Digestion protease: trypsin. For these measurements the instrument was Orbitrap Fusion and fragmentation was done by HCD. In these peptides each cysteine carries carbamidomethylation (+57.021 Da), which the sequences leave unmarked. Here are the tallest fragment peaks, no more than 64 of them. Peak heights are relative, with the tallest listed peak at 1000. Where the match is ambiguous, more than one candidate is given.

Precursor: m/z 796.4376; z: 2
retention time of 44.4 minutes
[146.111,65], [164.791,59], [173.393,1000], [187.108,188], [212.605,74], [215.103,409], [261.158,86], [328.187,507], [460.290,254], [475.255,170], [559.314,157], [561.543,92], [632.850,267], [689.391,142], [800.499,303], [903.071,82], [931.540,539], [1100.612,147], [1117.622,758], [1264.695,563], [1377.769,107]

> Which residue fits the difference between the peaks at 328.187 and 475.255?
The gap comes to 147.068. The residue that fits is phenylalanine (F), residue mass 147.068.

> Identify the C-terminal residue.
K (lysine).

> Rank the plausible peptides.
DVIFWMNLLKANK (99%)

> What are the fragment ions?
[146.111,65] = unknown, [164.791,59] = unknown, [173.393,1000] = unknown, [187.108,188] = a2, [212.605,74] = unknown, [215.103,409] = b2, [261.158,86] = y2, [328.187,507] = b3, [460.290,254] = y4, [475.255,170] = b4, [559.314,157] = y9^2+, [561.543,92] = unknown, [632.850,267] = y10^2+, [689.391,142] = y11^2+, [800.499,303] = y7, [903.071,82] = unknown, [931.540,539] = y8, [1100.612,147] = unknown, [1117.622,758] = y9, [1264.695,563] = y10, [1377.769,107] = y11

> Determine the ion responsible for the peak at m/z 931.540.
The peak at m/z 931.540 belongs to y8, i.e. the last 8 residues (MNLLKANK), charge 1+.

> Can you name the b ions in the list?
b2, b3 and b4.

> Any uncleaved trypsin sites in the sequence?
Missed sites: 1, after K10.

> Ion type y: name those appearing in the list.
y2, y4, y7, y8, y9, y10 and y11.